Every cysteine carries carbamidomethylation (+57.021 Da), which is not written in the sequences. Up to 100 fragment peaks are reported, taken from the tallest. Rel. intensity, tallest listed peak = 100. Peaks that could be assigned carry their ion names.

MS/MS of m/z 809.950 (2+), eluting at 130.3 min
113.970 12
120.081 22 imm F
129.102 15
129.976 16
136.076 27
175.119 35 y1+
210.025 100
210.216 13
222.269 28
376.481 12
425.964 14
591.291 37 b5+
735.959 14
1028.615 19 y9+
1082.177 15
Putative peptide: RFATDALKELLGER
Chance of being right: 0.60
Alternatives: none
Measured neutral mass: 1617.885 Da

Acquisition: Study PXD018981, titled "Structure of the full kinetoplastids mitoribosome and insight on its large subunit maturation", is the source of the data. Organisms in this study: Leishmania tarentolae and Trypanosoma cruzi cruzi. The proteins had been digested by trypsin. Mass spectrometer: Q Exactive.